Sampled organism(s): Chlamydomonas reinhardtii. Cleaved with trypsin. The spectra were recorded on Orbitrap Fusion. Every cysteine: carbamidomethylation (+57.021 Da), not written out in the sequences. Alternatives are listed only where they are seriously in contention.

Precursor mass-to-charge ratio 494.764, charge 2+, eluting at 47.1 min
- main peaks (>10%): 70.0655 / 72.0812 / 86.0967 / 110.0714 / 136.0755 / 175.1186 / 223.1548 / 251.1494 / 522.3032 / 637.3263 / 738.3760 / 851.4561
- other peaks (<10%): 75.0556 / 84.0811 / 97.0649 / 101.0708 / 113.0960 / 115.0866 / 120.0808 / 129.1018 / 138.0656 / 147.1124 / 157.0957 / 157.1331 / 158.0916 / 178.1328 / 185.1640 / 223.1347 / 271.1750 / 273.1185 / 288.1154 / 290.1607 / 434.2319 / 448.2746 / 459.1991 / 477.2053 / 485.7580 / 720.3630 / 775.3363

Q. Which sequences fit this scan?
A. HLTDAYIR
Certainty: 99%

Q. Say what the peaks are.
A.
86.0967,immonium L/I
110.0714,immonium H
136.0755,immonium Y
158.0916,y(1)-NH3
175.1186,y(1)
223.1548,a(2)
251.1494,b(2)
271.1750,y(2)-NH3
288.1154,internal TDA
434.2319,y(3)-NH3
485.7580,precursor-H2O++
522.3032,y(4)
637.3263,y(5)
720.3630,y(6)-H2O
738.3760,y(6)
851.4561,y(7)

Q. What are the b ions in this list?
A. b2.

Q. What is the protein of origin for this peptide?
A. Putative D-lactate dehydrogenase (CHLRE_07g324550v5, B0LUZ5), residues 196 to 203.

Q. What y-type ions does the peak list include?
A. y1, y4, y5, y6 and y7.

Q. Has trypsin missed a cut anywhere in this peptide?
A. Count: 0.